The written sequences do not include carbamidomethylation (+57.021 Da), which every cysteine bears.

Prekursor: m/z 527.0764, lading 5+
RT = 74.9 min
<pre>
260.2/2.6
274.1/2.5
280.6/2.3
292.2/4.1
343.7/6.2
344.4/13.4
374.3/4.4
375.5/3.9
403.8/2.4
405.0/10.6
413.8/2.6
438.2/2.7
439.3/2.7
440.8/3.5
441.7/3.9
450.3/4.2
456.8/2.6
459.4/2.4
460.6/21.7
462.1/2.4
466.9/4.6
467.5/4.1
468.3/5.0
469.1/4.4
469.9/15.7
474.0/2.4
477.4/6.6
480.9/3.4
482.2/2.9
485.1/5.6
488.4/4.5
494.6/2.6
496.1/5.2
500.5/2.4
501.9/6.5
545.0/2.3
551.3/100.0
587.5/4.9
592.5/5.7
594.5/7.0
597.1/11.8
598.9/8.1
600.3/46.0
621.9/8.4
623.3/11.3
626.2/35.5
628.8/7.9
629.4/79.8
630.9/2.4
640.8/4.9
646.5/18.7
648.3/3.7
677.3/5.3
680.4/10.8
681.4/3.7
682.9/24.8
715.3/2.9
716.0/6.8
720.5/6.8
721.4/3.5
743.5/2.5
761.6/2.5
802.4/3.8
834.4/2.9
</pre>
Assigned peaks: 260.2 -> b2; 488.4 -> b4; 551.3 -> y16^3; 587.5 -> b5; 597.1 -> y11^2; 600.3 -> y17^3; 629.4 -> y18^3 or b18^3; 646.5 -> y12^2; 834.4 -> b7
What it could be:
1. MKVEVCSFSGSKVYPGAGRLFVRG (very high)
PTMs: only the fixed ones; Calculated mass: 2630.3461 Da; Precursor error: -0.2 ppm; Order taken from the database: M1-K2, V3-E4, C6-S7, S9-K12, Y14-G24

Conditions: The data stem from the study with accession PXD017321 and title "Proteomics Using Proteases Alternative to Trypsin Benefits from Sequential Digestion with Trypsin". The specimen is from Schizosaccharomyces pombe OY26. Experimental condition: strain: oy26; material: whole cell lysate; extract: in-gel digest with AspN. Digestion enzyme: Asp-N. Mass spectrometer: LTQ Orbitrap Elite. Fragmentation method: CID. The fragment scans are low resolution (about ±0.5 m/z).